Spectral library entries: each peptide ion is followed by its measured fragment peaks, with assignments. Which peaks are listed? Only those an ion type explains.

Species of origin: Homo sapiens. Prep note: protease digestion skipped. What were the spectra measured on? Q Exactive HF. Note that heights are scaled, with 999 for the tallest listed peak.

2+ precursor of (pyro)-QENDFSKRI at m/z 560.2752
120.0810	14	imm F
288.2038	19	y(2)
355.1259	19	b(3)
416.2991	12	y(3)
470.1530	48	b(4)
503.3315	62	y(4)
650.4005	74	y(5)
765.4280	37	y(6)
879.4713	42	y(7)
988.4509	34	b(8)
1119.5454	999	parent
Est. probability: 99%

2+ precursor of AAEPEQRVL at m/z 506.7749
102.0553	30	imm E
115.0870	52	a(2)
132.1024	11	y(1)
143.0820	112	b(2)
201.0876	17	int(AE)
209.0930	15	int(EP-H2O)
227.1035	14	int(EP)
272.1252	35	b(3)
387.2729	22	y(3)
515.3318	68	y(4)
610.3331	16	int(PEQRV)
644.3754	59	y(5)
723.4183	13	y(6)-H2O
741.4284	999	y(6)
852.4608	38	y(7)-H2O
870.4715	82	y(7)
Est. probability: 99%

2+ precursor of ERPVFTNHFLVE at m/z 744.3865
110.0714	46	imm H
120.0809	51	imm F
185.1651	16	int(LV-CO)
213.1601	14	int(LV)
247.1293	44	y(2)
261.1602	24	int(FL)
269.1248	25	b(2)-NH3
286.1518	31	b(2)
555.7800	26	b(9)-H2O++
644.3422	12	y(5)
740.3737	15	y(6)-H2O
844.4342	155	b(7)
953.4981	219	a(8)
963.4821	20	b(8)-H2O
981.4933	764	b(8)
1100.5664	229	a(9)
1111.5364	37	b(9)-NH3
1128.5623	934	b(9)
1202.6243	51	y(10)
1213.6515	102	a(10)
1241.6449	999	b(10)
1312.7198	74	a(11)
1322.6956	21	b(11)-H2O
1340.7153	418	b(11)
1358.7267	32	y(11)
1487.7692	797	parent
Est. probability: 99%

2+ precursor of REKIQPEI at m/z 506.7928
199.1084	18	int(PE-CO)
227.1035	72	int(PE)
243.1347	16	y(2)-H2O
261.1452	10	y(2)
340.1878	19	y(3)-H2O
358.1986	152	y(3)
468.2467	12	y(4)-H2O
499.3370	13	a(4)
527.3317	33	b(4)
627.3956	41	a(5)
638.3642	31	b(5)-NH3
655.3907	360	b(5)
752.4435	59	b(6)
853.4926	71	a(7)
863.4758	35	b(7)-H2O
864.4573	24	b(7)-NH3
881.4864	315	b(7)
1012.5809	999	parent
Est. probability: 99%

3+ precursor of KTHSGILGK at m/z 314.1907
110.0717	416	imm H
129.1026	891	y(1)-H2O
130.0867	365	y(1)-NH3
147.1133	339	y(1)
186.1243	199	y(2)-H2O
187.1083	85	y(2)-NH3
204.1350	999	y(2)
258.1456	101	int(SGI)
282.1205	67	int(HSG)
317.2193	538	y(3)
326.1472	62	int(THS)
350.1834	261	b(3)-NH3
367.2098	119	b(3)
383.1686	111	int(THSG)
395.2050	68	int(HSGI)
437.2161	166	b(4)-NH3
487.3252	126	y(5)
494.2372	502	b(5)-NH3
511.2638	85	b(5)
574.3578	223	y(6)
596.3532	264	a(6)
607.3214	165	b(6)-NH3
624.3481	104	b(6)
693.4061	69	y(7)-H2O
711.4165	113	y(7)
794.4537	92	b(8)
812.4643	80	y(8)
Est. probability: 99%